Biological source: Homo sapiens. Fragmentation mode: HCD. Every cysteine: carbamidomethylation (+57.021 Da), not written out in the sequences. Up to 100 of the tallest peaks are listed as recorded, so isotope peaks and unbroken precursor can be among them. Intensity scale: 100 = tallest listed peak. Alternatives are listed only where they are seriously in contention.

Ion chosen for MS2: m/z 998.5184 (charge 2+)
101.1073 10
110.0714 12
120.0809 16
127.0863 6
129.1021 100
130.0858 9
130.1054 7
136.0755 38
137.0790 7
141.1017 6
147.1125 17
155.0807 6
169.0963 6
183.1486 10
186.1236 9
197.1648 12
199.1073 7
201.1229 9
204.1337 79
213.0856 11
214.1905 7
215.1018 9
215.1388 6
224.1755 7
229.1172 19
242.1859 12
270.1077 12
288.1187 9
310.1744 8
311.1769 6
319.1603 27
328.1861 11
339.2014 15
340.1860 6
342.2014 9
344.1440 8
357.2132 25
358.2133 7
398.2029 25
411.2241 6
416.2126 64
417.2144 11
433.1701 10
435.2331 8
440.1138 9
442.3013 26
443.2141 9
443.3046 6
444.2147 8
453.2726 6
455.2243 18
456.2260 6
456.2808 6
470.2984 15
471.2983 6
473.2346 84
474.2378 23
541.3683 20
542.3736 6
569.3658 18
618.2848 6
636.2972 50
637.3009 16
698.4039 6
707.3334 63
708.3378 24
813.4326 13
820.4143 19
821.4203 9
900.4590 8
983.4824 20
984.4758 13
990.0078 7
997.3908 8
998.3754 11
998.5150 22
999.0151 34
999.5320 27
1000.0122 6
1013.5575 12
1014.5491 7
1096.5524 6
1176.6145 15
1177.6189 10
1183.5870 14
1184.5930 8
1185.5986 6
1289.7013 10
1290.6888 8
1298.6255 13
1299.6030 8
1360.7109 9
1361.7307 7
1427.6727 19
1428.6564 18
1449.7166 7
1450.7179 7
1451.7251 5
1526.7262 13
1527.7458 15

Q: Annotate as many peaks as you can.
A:
101.1073	a1+
127.0863	internal GP-CO
129.1021	y1-H2O+
130.0858	y1-NH3+
130.1054	y1-H2O+ M+1
136.0755	immonium Y
137.0790	immonium Y M+1
147.1125	y1+
155.0807	internal GP
186.1236	y2-H2O+
201.1229	internal SI
204.1337	y2+
213.0856	internal PN[Deamidated]
214.1905	a2+
224.1755	b2-H2O+
229.1172	internal LD
242.1859	b2+
270.1077	internal GPN[Deamidated]
319.1603	y3+
328.1861	internal DIV
339.2014	b3-H2O+
340.1860	b3-NH3+
342.2014	internal LDI
344.1440	internal VED
357.2132	b3+
358.2133	b3+ M+1
398.2029	y4-H2O+
416.2126	y4+
417.2144	y4+ M+1
433.1701	internal YGPN[Deamidated]
442.3013	a4+
443.3046	a4+ M+1
453.2726	b4-NH3+
470.2984	b4+
471.2983	b4+ M+1
473.2346	y5+
474.2378	y5+ M+1
541.3683	a5+
542.3736	a5+ M+1
569.3658	b5+
636.2972	y6+
637.3009	y6+ M+1
698.4039	b6+
707.3334	y7+
708.3378	y7+ M+1
813.4326	b7+
820.4143	y8+
821.4203	y8+ M+1
900.4590	b8+
983.4824	y9+
990.0078	precursor-NH3++
998.5150	precursor++
999.0151	precursor++ M+1
1013.5575	b9+
1096.5524	y10+
1176.6145	b10+
1177.6189	b10+ M+1
1183.5870	y11+
1184.5930	y11+ M+1
1185.5986	y11+ M+2
1289.7013	b11+
1298.6255	y12+
1360.7109	b12+
1427.6727	y13+
1526.7262	y14+

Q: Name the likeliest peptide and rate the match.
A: KLDIVEDSIYIAYGPN[Deamidated]GK (99%)

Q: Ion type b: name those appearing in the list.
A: b2, b3, b4, b5, b6, b7, b8, b9, b10, b11 and b12.

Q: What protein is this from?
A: RNA-binding protein 12 (RBM12, Q9NTZ6), residues 452 to 469.

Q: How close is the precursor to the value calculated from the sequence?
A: Against the calculated m/z of 998.5173, the error is +1.1 ppm.